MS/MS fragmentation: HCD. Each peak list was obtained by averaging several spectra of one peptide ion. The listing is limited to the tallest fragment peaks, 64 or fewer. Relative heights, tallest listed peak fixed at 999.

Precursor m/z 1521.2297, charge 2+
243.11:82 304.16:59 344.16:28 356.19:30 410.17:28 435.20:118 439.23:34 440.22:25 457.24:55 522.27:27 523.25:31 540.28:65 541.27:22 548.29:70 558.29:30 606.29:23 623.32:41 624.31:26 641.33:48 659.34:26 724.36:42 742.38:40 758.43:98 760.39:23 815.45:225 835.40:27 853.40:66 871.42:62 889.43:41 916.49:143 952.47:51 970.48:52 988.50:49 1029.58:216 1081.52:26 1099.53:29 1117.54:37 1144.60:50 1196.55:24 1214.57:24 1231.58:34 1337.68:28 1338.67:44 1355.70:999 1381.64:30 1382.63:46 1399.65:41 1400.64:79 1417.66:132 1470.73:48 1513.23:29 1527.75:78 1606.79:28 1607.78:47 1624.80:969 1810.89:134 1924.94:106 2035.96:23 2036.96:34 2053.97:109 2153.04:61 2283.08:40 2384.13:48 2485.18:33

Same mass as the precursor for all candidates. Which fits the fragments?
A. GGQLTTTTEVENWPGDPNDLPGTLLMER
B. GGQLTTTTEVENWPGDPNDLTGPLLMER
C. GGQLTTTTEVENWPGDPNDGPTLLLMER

B. Totals of matched b and y ions: 25 for A, 27 for B and 24 for C.

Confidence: almost certain, 99%
Annotation: {"b3": 243.11, "y2": 304.16, "b4": 356.19, "y3": 435.20, "b5-H2O": 439.23, "b5-NH3": 440.22, "b5": 457.24, "b6-H2O": 540.28, "b6-H2O M+1": 541.27, "y4": 548.29, "b6": 558.29, "b7-H2O": 641.33, "b7": 659.34, "b8-H2O": 742.38, "y6": 758.43, "b8": 760.39, "y7": 815.45, "b9-H2O": 871.42, "b9": 889.43, "y8": 916.49, "b10-H2O": 970.48, "b10": 988.50, "y9": 1029.58, "b11-H2O": 1099.53, "b11": 1117.54, "y10": 1144.60, "b12-NH3": 1214.57, "b12": 1231.58, "y12-NH3": 1338.67, "y12": 1355.70, "b13-H2O": 1399.65, "b13-NH3": 1400.64, "b13": 1417.66, "y13": 1470.73, "y14": 1527.75, "y15-H2O": 1606.79, "y15-NH3": 1607.78, "y15": 1624.80, "y16": 1810.89, "y17": 1924.94, "y18-H2O": 2035.96, "y18-NH3": 2036.96, "y18": 2053.97, "y19": 2153.04}